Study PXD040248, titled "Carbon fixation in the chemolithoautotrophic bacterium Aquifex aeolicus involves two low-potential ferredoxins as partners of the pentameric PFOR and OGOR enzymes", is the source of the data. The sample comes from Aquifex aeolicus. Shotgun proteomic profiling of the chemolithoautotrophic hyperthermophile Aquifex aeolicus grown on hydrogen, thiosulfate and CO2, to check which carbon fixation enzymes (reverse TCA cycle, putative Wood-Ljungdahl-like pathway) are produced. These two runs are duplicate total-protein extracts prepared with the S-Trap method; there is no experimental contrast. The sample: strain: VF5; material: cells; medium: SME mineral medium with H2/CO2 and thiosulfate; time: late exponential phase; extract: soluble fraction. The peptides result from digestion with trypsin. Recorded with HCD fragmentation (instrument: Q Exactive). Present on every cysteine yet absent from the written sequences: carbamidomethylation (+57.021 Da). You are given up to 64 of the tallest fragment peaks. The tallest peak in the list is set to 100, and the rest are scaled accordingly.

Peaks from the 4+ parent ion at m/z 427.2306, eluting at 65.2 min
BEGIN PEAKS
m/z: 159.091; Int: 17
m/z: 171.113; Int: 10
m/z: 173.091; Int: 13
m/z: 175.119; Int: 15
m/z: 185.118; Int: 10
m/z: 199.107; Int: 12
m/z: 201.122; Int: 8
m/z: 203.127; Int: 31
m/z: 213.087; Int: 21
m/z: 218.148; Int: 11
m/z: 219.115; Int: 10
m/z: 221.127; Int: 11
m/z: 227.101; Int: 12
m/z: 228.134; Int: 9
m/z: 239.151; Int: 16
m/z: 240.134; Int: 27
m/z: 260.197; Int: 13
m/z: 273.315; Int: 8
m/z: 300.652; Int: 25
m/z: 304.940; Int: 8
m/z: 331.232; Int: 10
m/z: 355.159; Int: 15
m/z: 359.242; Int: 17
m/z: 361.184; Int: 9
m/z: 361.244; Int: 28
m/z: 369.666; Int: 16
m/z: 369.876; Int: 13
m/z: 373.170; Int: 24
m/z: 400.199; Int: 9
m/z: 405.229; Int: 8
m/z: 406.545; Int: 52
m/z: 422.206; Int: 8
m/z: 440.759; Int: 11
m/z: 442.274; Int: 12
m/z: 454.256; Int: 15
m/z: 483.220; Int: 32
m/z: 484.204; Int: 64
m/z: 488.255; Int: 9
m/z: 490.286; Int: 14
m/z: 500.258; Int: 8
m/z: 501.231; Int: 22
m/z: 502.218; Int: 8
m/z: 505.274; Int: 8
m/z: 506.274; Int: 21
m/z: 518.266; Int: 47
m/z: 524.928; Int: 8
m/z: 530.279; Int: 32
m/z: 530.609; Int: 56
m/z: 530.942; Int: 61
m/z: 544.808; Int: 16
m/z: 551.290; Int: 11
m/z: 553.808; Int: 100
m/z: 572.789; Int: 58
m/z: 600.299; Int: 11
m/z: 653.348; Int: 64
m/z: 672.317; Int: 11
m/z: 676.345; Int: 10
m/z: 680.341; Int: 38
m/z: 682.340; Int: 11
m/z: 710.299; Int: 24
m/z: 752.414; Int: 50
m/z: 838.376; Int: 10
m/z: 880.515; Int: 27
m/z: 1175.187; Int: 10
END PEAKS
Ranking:
  VQKEDPEKVYETLK: secure, 99%
PTMs: none; Elemental formula: C76H124N18O26; Mass error: -0.1 ppm; Source protein: Methylthioribose-1-phosphate isomerase (mtnA, O67879); Position in protein: 195-208; Species: Aquifex aeolicus; Precursor neutral mass: 1704.893 Da; Order taken from the database: V1-Q2, K3-D5, L13-K14
Peak identities: y2 +LK at 260.197 | y3 +T at 361.244 | y4 +E at 490.286 | y5 +Y at 653.348 | y6 +V at 752.414 | y7 +K at 880.515 | y7²⁺ at 440.759 | y8²⁺ +E at 505.274 | y9²⁺ +P at 553.808 | b2 +VQ at 228.134 | b5 +KED at 600.299 | b5²⁺ at 300.652 | y9-H2O²⁺ at 544.808 | int(KED-H2O) at 355.159 | int(KED) at 373.170 | int(QKED) at 501.231